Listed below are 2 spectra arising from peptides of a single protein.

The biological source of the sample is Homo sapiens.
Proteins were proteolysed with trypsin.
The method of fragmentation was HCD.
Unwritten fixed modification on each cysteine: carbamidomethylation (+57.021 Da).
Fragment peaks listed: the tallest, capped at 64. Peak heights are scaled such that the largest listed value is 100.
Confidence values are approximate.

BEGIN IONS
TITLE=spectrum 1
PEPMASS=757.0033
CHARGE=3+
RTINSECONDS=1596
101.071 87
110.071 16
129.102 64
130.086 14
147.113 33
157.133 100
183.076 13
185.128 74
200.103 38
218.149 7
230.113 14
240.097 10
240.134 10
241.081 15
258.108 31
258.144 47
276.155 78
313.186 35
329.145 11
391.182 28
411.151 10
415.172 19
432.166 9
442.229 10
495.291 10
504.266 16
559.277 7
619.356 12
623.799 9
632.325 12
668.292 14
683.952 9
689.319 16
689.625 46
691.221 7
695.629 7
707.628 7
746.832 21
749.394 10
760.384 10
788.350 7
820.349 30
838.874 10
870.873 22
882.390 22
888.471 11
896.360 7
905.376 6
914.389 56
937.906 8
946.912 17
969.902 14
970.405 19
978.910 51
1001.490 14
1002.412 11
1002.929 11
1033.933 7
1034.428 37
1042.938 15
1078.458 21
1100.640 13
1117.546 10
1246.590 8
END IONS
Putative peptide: LAQESTM(ox)DMENDKQQLDEK, near certain, 99%
Peak annotations: 147.11 (y1+); 276.16 (y2+); 391.18 (y3+); 504.27 (y4+); 632.33 (y5+); 760.38 (y6+); 888.47 (y7+); 1117.55 (y9+); 559.28 (y9++); 1246.59 (y10+); 623.80 (y10++); 689.32 (y11++); 746.83 (y12++); 820.35 (y13++); 870.87 (y14++); 914.39 (y15++); 978.91 (y16++); 1042.94 (y17++); 695.63 (y17+++); 1078.46 (y18++); 185.13 (b2+); 313.19 (b3+); 442.23 (b4+); 129.10 (y1-H2O+); 130.09 (y1-NH3+); 258.14 (y2-H2O+); 788.35 (y13-CH4SO++); 838.87 (y14-CH4SO++); 882.39 (y15-CH4SO++); 905.38 (y15-H2O++); 946.91 (y16-CH4SO++); 969.90 (y16-H2O++); 970.41 (y16-NH3++); 1033.93 (y17-H2O++); 1034.43 (y17-NH3++); 157.13 (a2+); 200.10 (AQ internal); 230.11 (QE-CO internal); 240.10 (QE-H2O internal); 258.11 (QE internal); 329.15 (AQE internal); 101.07 (immonium Q)

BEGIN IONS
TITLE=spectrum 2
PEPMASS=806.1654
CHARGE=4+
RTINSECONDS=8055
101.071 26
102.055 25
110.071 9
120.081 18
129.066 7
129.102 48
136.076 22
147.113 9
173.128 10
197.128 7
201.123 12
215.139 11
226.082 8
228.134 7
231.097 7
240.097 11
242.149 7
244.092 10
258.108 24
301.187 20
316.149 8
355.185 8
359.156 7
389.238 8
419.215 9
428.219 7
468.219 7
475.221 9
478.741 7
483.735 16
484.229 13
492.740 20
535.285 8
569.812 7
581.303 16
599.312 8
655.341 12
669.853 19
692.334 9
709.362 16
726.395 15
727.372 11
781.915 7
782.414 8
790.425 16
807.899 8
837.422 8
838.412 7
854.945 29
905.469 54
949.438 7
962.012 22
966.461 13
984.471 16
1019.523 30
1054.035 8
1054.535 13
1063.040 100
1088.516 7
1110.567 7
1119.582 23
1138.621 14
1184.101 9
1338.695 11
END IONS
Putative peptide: ENKNLQQEISDLTEQIAEGGKQIHELEK, near certain, 99%
Peak annotations: 147.11 (y1+); 389.24 (y3+); 655.34 (y5+); 1138.62 (y10+); 569.81 (y10++); 1338.70 (y12+); 669.85 (y12++); 726.40 (y13++); 790.43 (y14++); 854.95 (y15++); 905.47 (y16++); 962.01 (y17++); 1019.52 (y18++); 1063.04 (y19++); 1119.58 (y20++); 1184.10 (y21++); 244.09 (b2+); 599.31 (b5+); 727.37 (b6+); 428.22 (b7++); 984.47 (b8+); 492.74 (b8++); 129.10 (y1-H2O+); 781.92 (y14-NH3++); 1054.04 (y19-H2O++); 1054.54 (y19-NH3++); 1110.57 (y20-H2O++); 226.08 (b2-H2O+); 468.22 (b4-H2O+); 581.30 (b5-H2O+); 709.36 (b6-H2O+); 355.19 (b6-H2O++); 837.42 (b7-H2O+); 838.41 (b7-NH3+); 419.22 (b7-H2O++); 966.46 (b8-H2O+); 483.74 (b8-H2O++); 484.23 (b8-NH3++); 102.06 (a1+); 173.13 (IS-CO internal); 197.13 (LT-H2O internal); 201.12 (IS internal); 215.14 (LT internal); 228.13 (NL internal); 231.10 (TE internal); 240.10 (QE-H2O internal); 242.15 (LQ internal); 258.11 (QE internal); 316.15 (ISD internal); 359.16 (TEQ internal); 101.07 (immonium Q); 110.07 (immonium H); 782.41 (y14-NH3++ isotope)

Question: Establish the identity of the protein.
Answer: Myosin-8 (MYH8, P13535).